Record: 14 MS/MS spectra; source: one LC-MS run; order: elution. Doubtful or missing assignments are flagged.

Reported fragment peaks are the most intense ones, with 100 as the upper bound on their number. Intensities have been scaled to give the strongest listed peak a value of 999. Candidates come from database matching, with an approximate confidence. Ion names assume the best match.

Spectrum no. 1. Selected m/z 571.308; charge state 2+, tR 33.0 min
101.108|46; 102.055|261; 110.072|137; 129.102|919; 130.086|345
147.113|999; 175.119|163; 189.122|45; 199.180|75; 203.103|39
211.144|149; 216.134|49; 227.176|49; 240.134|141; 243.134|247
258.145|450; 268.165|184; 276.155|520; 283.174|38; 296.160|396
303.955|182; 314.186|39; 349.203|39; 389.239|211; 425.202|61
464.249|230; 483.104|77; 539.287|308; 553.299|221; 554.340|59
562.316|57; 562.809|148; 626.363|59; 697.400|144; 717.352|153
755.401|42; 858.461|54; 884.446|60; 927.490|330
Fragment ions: none made
Call: none found

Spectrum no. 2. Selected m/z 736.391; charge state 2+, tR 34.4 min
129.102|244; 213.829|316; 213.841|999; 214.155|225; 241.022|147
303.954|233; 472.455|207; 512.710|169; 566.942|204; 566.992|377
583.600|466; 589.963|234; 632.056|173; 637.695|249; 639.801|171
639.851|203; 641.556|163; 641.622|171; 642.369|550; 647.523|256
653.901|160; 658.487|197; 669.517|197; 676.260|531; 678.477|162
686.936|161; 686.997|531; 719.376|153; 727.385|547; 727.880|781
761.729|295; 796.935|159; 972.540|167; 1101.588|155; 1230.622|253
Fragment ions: none made
Call: unassigned

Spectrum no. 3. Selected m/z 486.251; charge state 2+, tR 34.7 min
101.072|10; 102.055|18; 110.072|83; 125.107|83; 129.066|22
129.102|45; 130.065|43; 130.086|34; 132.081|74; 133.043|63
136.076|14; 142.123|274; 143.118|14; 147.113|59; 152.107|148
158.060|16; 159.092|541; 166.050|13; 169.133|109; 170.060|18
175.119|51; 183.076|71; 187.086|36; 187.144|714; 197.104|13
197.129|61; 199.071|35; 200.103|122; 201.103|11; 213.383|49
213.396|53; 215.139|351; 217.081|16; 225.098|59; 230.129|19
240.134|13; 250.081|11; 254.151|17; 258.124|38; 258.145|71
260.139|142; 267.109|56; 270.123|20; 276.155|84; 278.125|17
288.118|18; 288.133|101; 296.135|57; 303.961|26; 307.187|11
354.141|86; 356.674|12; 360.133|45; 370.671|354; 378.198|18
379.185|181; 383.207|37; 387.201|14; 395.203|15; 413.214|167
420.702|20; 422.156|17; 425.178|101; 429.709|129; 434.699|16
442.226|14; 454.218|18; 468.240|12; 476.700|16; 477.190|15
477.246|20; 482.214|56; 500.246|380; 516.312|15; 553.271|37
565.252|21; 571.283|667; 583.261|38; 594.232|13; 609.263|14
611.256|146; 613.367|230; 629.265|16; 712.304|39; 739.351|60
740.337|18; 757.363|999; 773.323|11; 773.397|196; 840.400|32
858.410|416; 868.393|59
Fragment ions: none made
Call: no peptide assigned

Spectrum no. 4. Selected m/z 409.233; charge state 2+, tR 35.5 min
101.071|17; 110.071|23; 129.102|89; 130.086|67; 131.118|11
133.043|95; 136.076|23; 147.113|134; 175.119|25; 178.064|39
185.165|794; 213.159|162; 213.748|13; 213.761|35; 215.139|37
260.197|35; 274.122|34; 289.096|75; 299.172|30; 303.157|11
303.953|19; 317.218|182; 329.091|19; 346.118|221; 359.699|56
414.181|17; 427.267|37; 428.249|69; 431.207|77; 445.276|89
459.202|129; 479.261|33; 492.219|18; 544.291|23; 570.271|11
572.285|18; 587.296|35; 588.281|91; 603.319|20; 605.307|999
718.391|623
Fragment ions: none made
Call: no confident match

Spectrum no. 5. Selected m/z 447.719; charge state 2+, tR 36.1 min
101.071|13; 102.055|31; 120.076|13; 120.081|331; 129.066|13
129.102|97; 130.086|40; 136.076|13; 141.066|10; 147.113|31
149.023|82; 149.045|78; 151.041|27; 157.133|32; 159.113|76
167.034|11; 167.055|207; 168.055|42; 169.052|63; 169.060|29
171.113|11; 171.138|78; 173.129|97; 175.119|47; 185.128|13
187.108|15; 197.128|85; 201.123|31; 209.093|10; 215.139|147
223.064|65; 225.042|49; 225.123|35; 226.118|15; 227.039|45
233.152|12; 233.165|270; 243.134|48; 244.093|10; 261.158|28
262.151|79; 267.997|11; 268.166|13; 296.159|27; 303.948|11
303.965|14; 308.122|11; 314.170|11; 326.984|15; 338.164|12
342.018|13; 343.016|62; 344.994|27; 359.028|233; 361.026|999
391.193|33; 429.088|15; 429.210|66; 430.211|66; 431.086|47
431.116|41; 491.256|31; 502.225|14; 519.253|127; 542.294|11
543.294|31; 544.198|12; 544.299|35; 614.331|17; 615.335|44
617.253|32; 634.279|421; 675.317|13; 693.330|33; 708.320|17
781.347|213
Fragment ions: 175.119 is y1 | 262.151 is y2 | 391.193 is y3 | 519.253 is y4 | 634.279 is y5 | 781.347 is y6 | 261.158 is b2 | 502.225 is y4-NH3 | 617.253 is y5-NH3 | 233.165 is a2 | 101.071 is imm(Q) | 102.055 is imm(E) | 120.081 is imm(F)
Call: LFDQESR (prob. 0.95)
Chemical formula: C38H59N11O14
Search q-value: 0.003
Order not shown by the fragments: none

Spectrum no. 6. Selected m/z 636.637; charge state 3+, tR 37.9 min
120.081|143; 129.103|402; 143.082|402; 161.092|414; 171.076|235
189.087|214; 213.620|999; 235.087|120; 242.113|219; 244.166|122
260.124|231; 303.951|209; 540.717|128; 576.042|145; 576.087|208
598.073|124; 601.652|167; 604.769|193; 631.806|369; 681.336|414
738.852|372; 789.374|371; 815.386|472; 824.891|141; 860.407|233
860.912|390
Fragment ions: none made
Call: no confident match

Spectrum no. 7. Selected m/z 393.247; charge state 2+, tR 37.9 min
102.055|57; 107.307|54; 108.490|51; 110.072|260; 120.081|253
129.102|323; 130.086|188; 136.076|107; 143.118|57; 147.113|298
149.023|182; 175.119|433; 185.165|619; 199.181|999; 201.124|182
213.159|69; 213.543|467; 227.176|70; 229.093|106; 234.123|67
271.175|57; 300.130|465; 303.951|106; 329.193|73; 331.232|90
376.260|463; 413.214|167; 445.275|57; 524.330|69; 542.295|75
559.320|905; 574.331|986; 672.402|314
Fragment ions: 147.113 is y1 | 331.232 is y3 | 445.275 is y4 | 559.320 is y5 | 672.402 is y6 | 227.176 is b2 | 129.102 is y1-H2O | 130.086 is y1-NH3 | 542.295 is y5-NH3 | 199.181 is a2 | 300.130 is int. NNA | 413.214 is int. INNA
Call: LINNAIK (prob. 0.85) / LLNNAIK (prob. 0.10)
Chemical formula: C35H64N10O10
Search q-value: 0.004
Order not shown by the fragments: A5-I6

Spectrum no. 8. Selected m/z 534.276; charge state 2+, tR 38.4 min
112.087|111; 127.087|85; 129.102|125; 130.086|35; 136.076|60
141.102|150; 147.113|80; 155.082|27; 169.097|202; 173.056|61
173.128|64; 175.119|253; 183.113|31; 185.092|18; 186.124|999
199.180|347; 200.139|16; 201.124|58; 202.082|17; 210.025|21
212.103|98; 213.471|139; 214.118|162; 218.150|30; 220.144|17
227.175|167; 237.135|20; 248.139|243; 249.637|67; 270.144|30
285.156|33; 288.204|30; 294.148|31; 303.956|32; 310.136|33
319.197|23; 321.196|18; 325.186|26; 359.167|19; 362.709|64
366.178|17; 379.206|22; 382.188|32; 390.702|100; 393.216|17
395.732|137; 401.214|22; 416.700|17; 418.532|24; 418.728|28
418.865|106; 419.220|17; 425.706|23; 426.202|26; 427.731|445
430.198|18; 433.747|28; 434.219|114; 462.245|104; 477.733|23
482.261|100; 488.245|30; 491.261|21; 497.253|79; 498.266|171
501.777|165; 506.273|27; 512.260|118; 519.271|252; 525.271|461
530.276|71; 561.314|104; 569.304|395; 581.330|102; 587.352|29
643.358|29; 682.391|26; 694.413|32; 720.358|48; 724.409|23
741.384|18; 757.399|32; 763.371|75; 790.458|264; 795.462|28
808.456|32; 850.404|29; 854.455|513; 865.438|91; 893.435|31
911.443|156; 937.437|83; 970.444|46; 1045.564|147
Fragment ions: 147.113 is y1 | 218.150 is y2 | 319.197 is y3 | 482.261 is y4 | 581.330 is y5 | 694.413 is y6 | 808.456 is y7 | 173.056 is b2 | 129.102 is y1-H2O | 130.086 is y1-NH3 | 200.139 is y2-H2O | 201.124 is y2-NH3 | 525.271 is p-H2O(2+) | 136.076 is imm(Y)
Call: DGSNIVYTAK (prob. 0.90)
Chemical formula: C46H74N12O17
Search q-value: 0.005
Order not shown by the fragments: D1-G2
Apparently also in the isolation window: NVPNLHVM[+15.9949]K/2 at m/z 534.29, with 214.118 is b2 | 294.148 is y2 | 393.216 is y3 | 530.276 is y4 | 643.358 is y5 | 757.399 is y6 | 854.455 is y7

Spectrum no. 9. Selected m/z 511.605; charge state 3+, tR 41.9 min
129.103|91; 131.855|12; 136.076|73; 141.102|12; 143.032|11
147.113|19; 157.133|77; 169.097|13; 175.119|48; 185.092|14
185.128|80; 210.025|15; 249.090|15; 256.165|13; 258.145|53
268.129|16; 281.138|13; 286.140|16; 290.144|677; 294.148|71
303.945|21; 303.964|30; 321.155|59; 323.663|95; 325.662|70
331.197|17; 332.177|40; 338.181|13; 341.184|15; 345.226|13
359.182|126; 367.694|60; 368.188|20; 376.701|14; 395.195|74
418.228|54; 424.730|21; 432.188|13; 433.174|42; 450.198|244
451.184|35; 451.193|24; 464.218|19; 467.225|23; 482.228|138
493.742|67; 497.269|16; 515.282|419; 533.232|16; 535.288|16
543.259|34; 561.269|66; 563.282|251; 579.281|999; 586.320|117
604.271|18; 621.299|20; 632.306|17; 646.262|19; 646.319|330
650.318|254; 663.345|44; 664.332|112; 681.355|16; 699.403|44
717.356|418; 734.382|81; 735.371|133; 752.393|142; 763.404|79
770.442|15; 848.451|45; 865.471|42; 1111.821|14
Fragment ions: none made
Call: not identified

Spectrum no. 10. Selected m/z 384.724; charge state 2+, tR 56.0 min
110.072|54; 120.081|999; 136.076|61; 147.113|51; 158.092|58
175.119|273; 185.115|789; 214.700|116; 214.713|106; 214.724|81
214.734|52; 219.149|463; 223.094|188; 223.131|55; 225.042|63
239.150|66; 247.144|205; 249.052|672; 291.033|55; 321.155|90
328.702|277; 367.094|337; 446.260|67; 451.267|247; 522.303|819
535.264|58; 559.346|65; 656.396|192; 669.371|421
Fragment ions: none made
Call: not identified

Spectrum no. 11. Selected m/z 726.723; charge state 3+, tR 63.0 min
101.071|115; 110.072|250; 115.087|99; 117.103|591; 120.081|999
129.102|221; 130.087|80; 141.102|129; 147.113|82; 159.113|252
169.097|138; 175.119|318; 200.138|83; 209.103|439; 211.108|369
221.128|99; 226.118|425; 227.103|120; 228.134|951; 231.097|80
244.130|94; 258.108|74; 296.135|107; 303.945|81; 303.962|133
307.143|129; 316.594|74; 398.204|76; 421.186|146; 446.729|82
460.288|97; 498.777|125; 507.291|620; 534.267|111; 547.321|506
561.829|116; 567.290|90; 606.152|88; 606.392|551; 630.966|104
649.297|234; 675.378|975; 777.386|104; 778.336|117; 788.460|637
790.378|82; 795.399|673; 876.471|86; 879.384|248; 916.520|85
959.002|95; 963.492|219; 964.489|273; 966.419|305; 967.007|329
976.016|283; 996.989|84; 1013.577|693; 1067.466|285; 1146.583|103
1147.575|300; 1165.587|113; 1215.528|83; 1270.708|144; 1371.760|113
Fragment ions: none made
Call: unidentified
Some peaks fit a peptide that may have been co-isolated: AHSLGTLDPAFTSTEDLNC[+57.0215]K/3 at m/z 726.34, with 147.113 is y1 | 209.103 is b2 | 296.135 is b3 | 307.143 is y2 | 421.186 is y3 | 534.267 is y4 | 567.290 is b6 | 649.297 is y5 | 778.336 is y6 | 795.399 is b8 | 879.384 is y7 | 963.492 is b10 | 966.419 is y8 | 1067.466 is y9

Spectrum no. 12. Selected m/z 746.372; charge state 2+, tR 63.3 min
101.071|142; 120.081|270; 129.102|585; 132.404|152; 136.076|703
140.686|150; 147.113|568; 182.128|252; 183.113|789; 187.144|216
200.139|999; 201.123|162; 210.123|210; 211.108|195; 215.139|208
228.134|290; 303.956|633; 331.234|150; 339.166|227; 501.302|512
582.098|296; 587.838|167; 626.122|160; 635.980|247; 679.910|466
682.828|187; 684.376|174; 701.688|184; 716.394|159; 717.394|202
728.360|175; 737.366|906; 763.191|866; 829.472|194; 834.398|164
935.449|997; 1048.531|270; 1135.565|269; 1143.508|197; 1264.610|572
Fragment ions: none made
Call: unassigned

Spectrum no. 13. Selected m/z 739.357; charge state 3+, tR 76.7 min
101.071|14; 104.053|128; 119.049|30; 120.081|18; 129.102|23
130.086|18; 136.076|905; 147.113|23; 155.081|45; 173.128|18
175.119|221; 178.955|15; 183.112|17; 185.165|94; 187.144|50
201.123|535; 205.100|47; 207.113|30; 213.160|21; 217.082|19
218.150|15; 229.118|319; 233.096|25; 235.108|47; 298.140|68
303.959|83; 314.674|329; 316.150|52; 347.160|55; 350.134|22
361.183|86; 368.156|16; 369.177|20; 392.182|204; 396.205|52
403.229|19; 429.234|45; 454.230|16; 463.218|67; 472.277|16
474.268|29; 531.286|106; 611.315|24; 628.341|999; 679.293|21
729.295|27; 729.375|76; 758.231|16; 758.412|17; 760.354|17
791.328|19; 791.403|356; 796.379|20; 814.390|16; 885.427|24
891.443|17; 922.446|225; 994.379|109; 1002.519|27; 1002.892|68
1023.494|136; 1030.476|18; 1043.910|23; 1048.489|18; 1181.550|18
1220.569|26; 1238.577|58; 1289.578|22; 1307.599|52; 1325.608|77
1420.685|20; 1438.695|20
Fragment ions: none made
Call: not identified

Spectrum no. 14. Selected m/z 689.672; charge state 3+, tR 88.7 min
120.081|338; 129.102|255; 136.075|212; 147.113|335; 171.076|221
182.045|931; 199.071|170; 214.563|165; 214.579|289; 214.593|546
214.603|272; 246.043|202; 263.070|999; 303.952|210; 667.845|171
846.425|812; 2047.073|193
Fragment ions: 147.113 is y1 | 667.845 is y11(2+) | 846.425 is y14(2+) | 263.070 is b2 | 129.102 is y1-H2O | 199.071 is b2-CH4SO | 120.081 is imm(F)
Call: DM[+15.9949]IDLEANFEKIENELK (prob. 0.90)
Chemical formula: C89H143N21O33S
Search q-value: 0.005
Order not shown by the fragments: D1-M2, D4-E6, A7-L16

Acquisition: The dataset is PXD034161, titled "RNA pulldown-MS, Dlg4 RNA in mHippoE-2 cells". This sample is of Mus musculus origin. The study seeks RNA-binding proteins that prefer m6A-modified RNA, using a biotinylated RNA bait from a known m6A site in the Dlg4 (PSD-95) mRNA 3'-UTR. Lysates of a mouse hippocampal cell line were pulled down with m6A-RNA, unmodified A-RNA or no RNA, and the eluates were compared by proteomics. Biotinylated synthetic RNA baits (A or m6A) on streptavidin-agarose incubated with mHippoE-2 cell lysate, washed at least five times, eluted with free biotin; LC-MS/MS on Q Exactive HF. Sample details: strain: mHippoE-2; material: hippocampal cell line lysate; extract: RNA pulldown, streptavidin-agarose, biotin elution. The proteins underwent trypsin digestion. The spectra were recorded on Q Exactive HF.